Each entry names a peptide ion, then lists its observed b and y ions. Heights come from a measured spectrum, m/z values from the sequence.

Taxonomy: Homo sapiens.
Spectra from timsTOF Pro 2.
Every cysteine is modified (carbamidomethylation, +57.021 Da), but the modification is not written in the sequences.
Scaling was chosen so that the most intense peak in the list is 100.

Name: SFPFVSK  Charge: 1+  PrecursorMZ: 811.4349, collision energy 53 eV
577.334 [100] (y5)
479.229 [77] (b4)
480.282 [57] (y4)
332.160 [43] (b3)
333.213 [43] (y3)
665.329 [41] (b6)
234.145 [39] (y2)
578.297 [36] (b5)
724.403 [32] (y6)

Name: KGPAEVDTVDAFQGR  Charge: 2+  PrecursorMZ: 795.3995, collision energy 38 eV
1461.697 [100] (y14)
578.305 [94] (y5)
1008.474 [91] (y9)
1012.495 [89] (b10)
1404.675 [81] (y13)
697.352 [75] (b7)
693.331 [72] (y6)
1307.623 [61] (y12)
483.256 [58] (b5)
893.448 [54] (y8)
1107.543 [46] (y10)
897.468 [45] (b9)
1236.585 [45] (y11)
507.267 [44] (y4)
798.399 [42] (b8)
582.325 [9] (b6)
792.400 [9] (y7)

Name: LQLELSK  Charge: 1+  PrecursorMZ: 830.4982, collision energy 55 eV
476.271 [100] (y4)
347.229 [89] (y3)
355.234 [75] (b3)
684.393 [65] (b6)
589.356 [58] (y5)
484.277 [57] (b4)
234.145 [55] (y2)
597.361 [44] (b5)

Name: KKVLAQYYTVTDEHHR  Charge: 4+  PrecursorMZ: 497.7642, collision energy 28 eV
447.215 [100] (y7^2)
449.237 [97] (y3)
579.270 [86] (y9^2)
668.445 [63] (b6)
693.306 [63] (y5)
540.387 [61] (b5)
578.279 [58] (y4)
356.266 [50] (b3)
794.354 [44] (y6)
469.350 [33] (b4)
994.470 [31] (y8)
893.422 [20] (y7)